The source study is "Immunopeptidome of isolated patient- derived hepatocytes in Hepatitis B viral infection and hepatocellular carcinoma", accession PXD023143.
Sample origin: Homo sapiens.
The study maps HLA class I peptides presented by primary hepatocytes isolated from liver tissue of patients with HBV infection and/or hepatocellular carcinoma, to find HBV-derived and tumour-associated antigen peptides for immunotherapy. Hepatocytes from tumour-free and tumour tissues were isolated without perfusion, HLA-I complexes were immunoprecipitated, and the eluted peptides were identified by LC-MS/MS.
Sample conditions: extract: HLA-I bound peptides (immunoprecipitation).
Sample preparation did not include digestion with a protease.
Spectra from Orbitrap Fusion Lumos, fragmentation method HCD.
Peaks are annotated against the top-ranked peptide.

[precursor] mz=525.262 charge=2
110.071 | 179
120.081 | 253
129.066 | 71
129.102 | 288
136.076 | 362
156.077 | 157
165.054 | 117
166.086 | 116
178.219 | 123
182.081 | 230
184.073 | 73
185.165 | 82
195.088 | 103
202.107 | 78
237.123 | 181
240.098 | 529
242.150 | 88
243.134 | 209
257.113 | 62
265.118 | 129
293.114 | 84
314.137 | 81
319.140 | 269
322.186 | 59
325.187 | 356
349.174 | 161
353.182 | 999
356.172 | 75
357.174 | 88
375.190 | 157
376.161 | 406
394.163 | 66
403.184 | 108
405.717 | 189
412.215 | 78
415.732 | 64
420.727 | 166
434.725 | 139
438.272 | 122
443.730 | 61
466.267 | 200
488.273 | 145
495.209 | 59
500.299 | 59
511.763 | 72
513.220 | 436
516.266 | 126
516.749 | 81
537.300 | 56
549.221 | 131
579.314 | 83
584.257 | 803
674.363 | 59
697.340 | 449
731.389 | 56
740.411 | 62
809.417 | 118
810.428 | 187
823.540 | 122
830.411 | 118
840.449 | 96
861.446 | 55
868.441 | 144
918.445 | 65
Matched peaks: 182.08 = y1+ +Y | 319.14 = y2+ +H | 376.16 = y3+ +G | 513.22 = y4+ +H | 257.11 = y4++ | 584.26 = y5+ +A | 697.34 = y6+ +L | 349.17 = y6++ | 810.43 = y7+ +L | 405.72 = y7++ | 240.10 = b2+ +[-17.0265]-QQ | 353.18 = b3+ +L | 466.27 = b4+ +L | 537.30 = b5+ +A | 674.36 = b6+ +H | 731.39 = b7+ +G | 868.44 = b8+ +H | 434.73 = b8++ | 495.21 = y4-H2O+ | 325.19 = a3+ | 438.27 = a4+ | 840.45 = a8+ | 516.75 = p-NH3++ | 195.09 = internal HG | 242.15 = internal QL | 322.19 = internal LAH | 403.18 = internal AHGH | 110.07 = imm(H) | 136.08 = imm(Y)
Leading candidate: [-17.0265]-QQLLAHGHY
Match probability: 99%
Modified residues: cyclisation to pyroglutamate on the N-terminus; Formula: C48H68N14O13; Backbone bonds with an ion: 7 of 8; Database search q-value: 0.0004; Protein match: Spectrin alpha chain, non-erythrocytic 1 (SPTAN1, Q13813); Position in protein: 1403-1411; Precursor neutral mass: 1048.509 Da